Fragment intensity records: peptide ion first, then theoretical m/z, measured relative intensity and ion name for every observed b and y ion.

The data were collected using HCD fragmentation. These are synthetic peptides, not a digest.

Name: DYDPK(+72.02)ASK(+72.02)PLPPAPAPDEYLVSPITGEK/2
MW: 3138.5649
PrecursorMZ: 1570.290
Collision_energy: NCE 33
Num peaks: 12
434.22 32 y4
644.36 84 y6
691.29 31 b5
731.39 97 y7
762.33 77 b6
849.36 41 b7
940.99 94 y18++
1049.48 100 b8
1235.65 40 y11
1447.73 32 y13
1615.82 57 y15
1880.96 68 y18

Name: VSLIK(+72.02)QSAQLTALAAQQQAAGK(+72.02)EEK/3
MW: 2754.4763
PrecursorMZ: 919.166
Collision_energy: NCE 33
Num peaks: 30
147.11 18 y1
187.11 12 b2
276.16 23 y2
300.19 38 b3
371.23 14 b6++
405.20 32 y3
413.28 24 b4
514.29 11 b9++
570.83 17 b10++
605.31 22 y4
613.39 30 b5
621.36 28 b11++
662.34 94 y5
713.42 8 b13++
733.37 81 y6
741.45 20 b6
804.41 100 y7
828.48 8 b7
899.52 19 b8
932.47 53 y8
1027.58 51 b9
1060.53 46 y9
1140.66 23 b10
1188.59 39 y10
1259.62 77 y11
1312.75 9 b12
1330.66 49 y12
1443.74 11 y13
1514.78 7 y14
1615.83 8 y15

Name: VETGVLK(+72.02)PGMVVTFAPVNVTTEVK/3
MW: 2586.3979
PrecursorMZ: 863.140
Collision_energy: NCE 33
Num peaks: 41
147.11 3 y1
229.12 13 b2
246.18 5 y2
330.17 3 b3
375.22 2 y3
387.19 9 b4
400.23 1 b7++
448.76 1 b8++
476.27 7 y4
477.27 5 b9++
486.26 10 b5
493.78 17 y9++
529.30 4 y10++
542.79 2 b10++
577.32 16 y5
592.32 1 b11++
599.34 10 b6
641.86 1 b12++
676.39 7 y6
692.38 1 b13++
790.43 22 y7
799.46 33 b7
889.50 7 y8
894.98 1 y17++
896.51 1 b8
899.49 1 b17++
953.53 8 b9
956.52 1 b18++
986.55 100 y9
995.04 1 y18++
1056.57 1 b20++
1057.59 32 y10
1084.57 13 b10
1183.64 10 b11
1204.66 20 y11
1282.71 2 b12
1305.70 22 y12
1383.76 1 b13
1404.77 9 y13
1503.84 2 y14
1788.96 2 y17

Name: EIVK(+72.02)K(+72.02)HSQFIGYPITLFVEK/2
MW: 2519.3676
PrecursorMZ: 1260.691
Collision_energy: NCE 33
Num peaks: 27
147.11 25 y1
243.13 36 b2
276.16 51 y2
342.20 12 b3
375.22 37 y3
522.29 75 y4
542.32 24 b4
635.38 26 y5
677.87 9 b10++
706.38 13 b11++
736.42 49 y6
742.43 22 b5
787.91 15 b12++
879.49 31 b6
946.56 100 y8
966.53 28 b7
1094.58 34 b8
1109.62 20 y9
1166.65 54 y10
1241.65 56 b9
1279.73 16 y11
1354.74 58 b10
1411.76 45 b11
1426.80 15 y12
1574.82 91 b12
1641.89 25 y14
1778.95 21 y15

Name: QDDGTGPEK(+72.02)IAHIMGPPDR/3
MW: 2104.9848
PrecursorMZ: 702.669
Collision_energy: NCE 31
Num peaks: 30
175.12 100 y1
194.10 1 y3++
244.09 30 b2
271.14 2 y5++
290.15 2 y2
359.12 7 b3
387.20 6 y3
416.14 2 b4
461.73 40 y8++
484.25 57 y4
497.25 34 y9++
517.19 6 b5
541.27 44 y5
553.79 9 y10++
574.21 2 b6
653.85 19 y11++
672.31 72 y6
718.37 31 y12++
766.90 92 y13++
785.40 35 y7
795.41 93 y14++
800.31 10 b8
845.93 10 y15++
874.44 10 y16++
922.46 23 y8
931.96 27 y17++
989.47 27 y18++
993.49 65 y9
1113.51 5 b10
1435.74 3 y12

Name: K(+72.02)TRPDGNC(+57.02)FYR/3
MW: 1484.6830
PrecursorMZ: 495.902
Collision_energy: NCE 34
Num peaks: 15
175.12 63 y1
229.64 10 b3++
243.13 3 y3++
302.17 7 b2
335.68 16 b5++
338.18 100 y2
364.19 7 b6++
421.21 21 b7++
458.27 40 b3
485.25 85 y3
592.77 2 y9++
670.35 37 b5
727.37 51 b6
816.35 11 y6
841.42 54 b7

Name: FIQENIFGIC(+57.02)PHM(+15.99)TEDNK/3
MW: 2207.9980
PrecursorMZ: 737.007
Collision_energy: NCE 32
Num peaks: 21
131.08 2 y2++
147.11 30 y1
261.16 100 y2
261.16 100 b2
376.18 8 y3
389.22 25 b3
445.69 5 y7++
494.21 13 y8++
505.23 7 y4
518.26 4 b4
606.27 10 y5
632.30 13 b5
659.28 5 y11++
745.39 5 b6
753.31 7 y6
890.37 8 y7
892.46 1 b7
910.90 1 y15++
949.48 1 b8
987.42 30 y8
1317.56 4 y11

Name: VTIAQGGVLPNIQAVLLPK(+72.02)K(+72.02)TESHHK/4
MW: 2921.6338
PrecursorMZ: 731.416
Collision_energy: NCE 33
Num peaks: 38
147.11 4 y1
201.12 11 b2
213.11 3 y5+++
284.17 7 y2
314.21 4 b3
385.24 5 b4
421.23 4 y3
508.26 6 y4
513.30 3 b5
569.80 1 y8++
570.32 1 b6
618.32 58 y9++
627.35 6 b7
637.31 4 y5
674.86 18 y10++
695.39 6 y17+++
726.41 13 b8
731.41 12 y11++
733.08 1 y18+++
738.35 11 y6
780.94 9 y12++
816.46 14 y13++
839.50 13 b9
880.49 10 y14++
880.50 10 b24+++
937.03 2 y15++
938.47 10 y7
994.05 1 y16++
1042.58 9 y17++
1050.59 7 b11
1099.12 1 y18++
1138.59 4 y8
1163.68 2 b12
1235.64 100 y9
1348.72 19 y10
1461.81 11 y11
1560.87 4 y12
1631.91 3 y13

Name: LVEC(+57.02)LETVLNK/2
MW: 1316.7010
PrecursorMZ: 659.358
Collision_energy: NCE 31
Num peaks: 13
147.11 32 y1
213.16 100 b2
261.16 24 y2
374.24 6 y3
473.31 1 y4
553.28 15 y9++
574.36 16 y5
703.40 9 y6
816.48 4 y7
845.41 7 b7
976.51 7 y8
1105.56 12 y9
1204.62 7 y10

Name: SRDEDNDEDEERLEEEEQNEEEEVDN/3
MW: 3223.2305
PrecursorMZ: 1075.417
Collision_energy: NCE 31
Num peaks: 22
133.06 54 y1
248.09 100 y2
347.16 13 y3
416.66 20 b7++
538.69 11 b9++
603.24 17 b5
605.24 8 y5
717.28 8 b6
802.33 14 b13++
863.33 6 y7
866.85 84 b14++
931.37 20 b15++
995.89 53 b16++
1060.41 45 b17++
1124.44 83 b18++
1181.46 51 b19++
1245.98 63 b20++
1310.51 48 b21++
1311.51 4 y21++
1375.03 62 b22++
1439.55 60 b23++
1489.08 16 b24++

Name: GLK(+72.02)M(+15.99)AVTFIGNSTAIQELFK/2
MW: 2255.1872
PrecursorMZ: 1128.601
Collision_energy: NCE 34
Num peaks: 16
147.11 44 y1
171.11 26 b2
294.18 26 y2
371.23 100 b3
407.27 16 y3
518.26 26 b4
536.31 23 y4
589.30 28 b5
664.37 40 y5
777.45 18 y6
848.49 13 y7
1036.57 18 y9
1207.63 73 y11
1320.72 26 y12
1467.78 21 y13
1568.83 23 y14

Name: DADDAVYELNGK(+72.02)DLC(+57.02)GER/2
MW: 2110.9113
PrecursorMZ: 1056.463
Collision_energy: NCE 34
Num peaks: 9
175.12 75 y1
187.07 56 b2
302.10 77 b3
304.16 5 y2
361.18 24 y3
417.13 52 b4
488.16 100 b5
587.23 15 b6
1006.46 6 y8

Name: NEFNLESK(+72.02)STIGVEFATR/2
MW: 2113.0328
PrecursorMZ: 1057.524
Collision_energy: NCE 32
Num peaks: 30
175.12 81 y1
244.09 52 b2
276.17 2 y2
347.20 21 y3
391.16 20 b3
494.27 49 y4
497.27 14 y9++
505.20 29 b4
561.26 2 b9++
618.29 48 b5
623.31 50 y5
668.32 4 b11++
722.38 14 y6
747.33 13 b6
779.40 100 y7
834.36 3 b7
862.45 6 y15++
892.49 24 y8
993.54 13 y9
1034.48 3 b8
1080.57 56 y10
1121.51 5 b9
1280.68 19 y11
1367.72 31 y12
1392.66 3 b12
1496.76 28 y13
1609.84 19 y14
1620.78 1 b14
1723.89 6 y15
1870.95 4 y16

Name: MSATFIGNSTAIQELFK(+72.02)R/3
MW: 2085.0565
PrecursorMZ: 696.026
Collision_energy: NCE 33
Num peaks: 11
175.12 100 y1
219.08 18 b2
290.12 12 b3
375.24 8 y2
522.30 20 y3
538.23 9 b5
635.39 26 y4
764.43 38 y5
892.49 40 y6
1005.57 15 y7
1076.61 14 y8